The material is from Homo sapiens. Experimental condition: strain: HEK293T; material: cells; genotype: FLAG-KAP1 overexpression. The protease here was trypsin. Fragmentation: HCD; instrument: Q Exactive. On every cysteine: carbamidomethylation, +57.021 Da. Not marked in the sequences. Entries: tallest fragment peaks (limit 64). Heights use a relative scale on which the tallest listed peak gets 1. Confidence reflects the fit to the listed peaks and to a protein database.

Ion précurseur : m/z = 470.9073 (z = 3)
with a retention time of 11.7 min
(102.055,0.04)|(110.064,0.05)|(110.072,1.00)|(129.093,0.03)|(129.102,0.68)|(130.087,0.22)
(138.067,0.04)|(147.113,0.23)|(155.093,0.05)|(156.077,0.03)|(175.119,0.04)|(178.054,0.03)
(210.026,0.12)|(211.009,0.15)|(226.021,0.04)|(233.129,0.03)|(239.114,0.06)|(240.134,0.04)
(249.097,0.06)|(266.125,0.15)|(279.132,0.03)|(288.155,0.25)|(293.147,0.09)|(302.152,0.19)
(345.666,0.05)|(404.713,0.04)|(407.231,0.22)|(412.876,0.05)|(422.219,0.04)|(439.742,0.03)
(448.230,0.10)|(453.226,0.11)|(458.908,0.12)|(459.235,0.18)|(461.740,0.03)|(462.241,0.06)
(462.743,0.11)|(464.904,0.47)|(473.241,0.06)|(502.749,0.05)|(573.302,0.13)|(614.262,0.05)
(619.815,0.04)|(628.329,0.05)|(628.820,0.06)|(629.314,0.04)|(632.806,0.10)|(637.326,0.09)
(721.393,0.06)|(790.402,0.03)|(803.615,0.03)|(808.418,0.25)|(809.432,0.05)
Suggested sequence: HQISHSGEKPYK, near certain
Modified residues: none; Formula: C62H95N19O19; Monoisotopic mass: 1409.7052 Da; Share of listed intensity explained: 70%; Bonds covered: 7 of 11; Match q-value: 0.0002; Protein match: Zinc finger protein 302 (ZNF302, Q9NR11); Location: 326-337; Protein's organism: Homo sapiens; Stretches of unproven order: I3-S4, G7-K9, P10-Y11
Fragment matches: 147.113 (y_1); 407.231 (y_3); 721.393 (y_6); 808.418 (y_7); 404.713 (y_7 2+); 473.241 (y_8 2+); 573.302 (y_10 2+); 637.326 (y_11 2+); 266.125 (b_2); 302.152 (b_5 2+); 345.666 (b_6 2+); 502.749 (b_9 2+); 632.806 (b_11 2+); 129.102 (y_1-H2O); 130.087 (y_1-NH3); 293.147 (y_2-NH3); 790.402 (y_7-H2O); 628.329 (y_11-H2O 2+); 628.820 (y_11-NH3 2+); 249.097 (b_2-NH3); 448.230 (b_4-H2O); 464.904 (precursor-H2O 3+); 102.055 (imm(E)); 110.072 (imm(H))